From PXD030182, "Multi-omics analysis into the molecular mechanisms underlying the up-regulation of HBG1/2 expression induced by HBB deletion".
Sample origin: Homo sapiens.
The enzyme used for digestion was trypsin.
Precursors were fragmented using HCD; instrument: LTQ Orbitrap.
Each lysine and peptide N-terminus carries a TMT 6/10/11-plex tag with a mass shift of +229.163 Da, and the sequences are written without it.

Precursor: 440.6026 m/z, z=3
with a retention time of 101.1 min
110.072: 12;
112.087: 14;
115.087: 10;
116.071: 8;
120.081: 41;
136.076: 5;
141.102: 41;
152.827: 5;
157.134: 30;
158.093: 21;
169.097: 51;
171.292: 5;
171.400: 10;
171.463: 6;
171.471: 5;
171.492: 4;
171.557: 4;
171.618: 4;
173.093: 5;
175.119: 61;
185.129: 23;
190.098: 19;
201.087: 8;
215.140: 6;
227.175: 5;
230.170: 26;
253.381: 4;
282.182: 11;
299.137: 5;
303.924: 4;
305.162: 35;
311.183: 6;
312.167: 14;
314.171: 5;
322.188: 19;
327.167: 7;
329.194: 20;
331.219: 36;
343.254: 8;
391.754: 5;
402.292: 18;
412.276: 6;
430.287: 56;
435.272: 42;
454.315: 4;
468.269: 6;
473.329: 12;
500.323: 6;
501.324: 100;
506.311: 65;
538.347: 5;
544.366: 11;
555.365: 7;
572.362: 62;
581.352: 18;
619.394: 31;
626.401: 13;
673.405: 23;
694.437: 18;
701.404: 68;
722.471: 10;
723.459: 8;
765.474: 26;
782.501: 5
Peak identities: {"175.12": "y1", "322.19": "y2", "435.27": "y3", "506.31": "y4", "619.39": "y5", "331.22": "b1", "430.29": "b2", "501.32": "b3", "572.36": "b4", "701.40": "b5", "158.09": "y1-NH3", "305.16": "y2-NH3", "412.28": "b2-H2O", "402.29": "a2", "473.33": "a3", "544.37": "a4", "673.41": "a5", "157.13": "internal-LA-CO", "173.09": "internal-AE-CO", "185.13": "internal-LA", "201.09": "internal-AE", "314.17": "internal-AEL", "112.09": "imm(R-NH3)", "120.08": "imm(F)", "230.17": "cleaved tag"}
Peptide: TVAAELAIFR [0.99]
PTMs: only the fixed ones; Calculated monoisotopic mass: 1318.7812 Da; From protein: Activating signal cointegrator 1 complex subunit 3 (ASCC3, Q8N3C0); Protein positions: 1356-1365; Species: Homo sapiens; Order not shown by the fragments: none